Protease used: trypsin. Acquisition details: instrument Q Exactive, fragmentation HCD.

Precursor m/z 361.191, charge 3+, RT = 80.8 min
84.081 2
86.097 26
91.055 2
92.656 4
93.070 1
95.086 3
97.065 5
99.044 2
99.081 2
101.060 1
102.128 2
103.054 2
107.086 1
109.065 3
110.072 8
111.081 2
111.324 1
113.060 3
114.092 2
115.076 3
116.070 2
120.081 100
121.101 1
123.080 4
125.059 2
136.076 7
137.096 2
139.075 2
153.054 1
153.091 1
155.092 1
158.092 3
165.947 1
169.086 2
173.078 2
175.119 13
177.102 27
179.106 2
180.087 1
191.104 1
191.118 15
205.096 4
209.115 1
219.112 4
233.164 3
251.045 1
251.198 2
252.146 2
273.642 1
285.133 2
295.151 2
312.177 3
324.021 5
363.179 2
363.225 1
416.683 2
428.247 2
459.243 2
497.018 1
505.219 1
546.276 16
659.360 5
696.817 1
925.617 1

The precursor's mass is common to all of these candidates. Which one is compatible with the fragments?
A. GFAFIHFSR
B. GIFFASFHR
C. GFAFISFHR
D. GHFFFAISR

C. Matched b and y ions: 5 for A, 5 for B, 7 for C and 1 for D.

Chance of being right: 99%
Ion assignments:
- Imm-L/I, 86.097
- Imm-H, 110.072
- Imm-F, 120.081
- y1-NH3, 158.092
- y1, 175.119
- a2, 177.102
- int(FA-CO), 191.118
- b2, 205.096
- int(FA), 219.112
- y4 2+, 273.642
- int(FH), 285.133
- y2-NH3, 295.151
- y2, 312.177
- y3, 459.243
- y4, 546.276
- y5, 659.360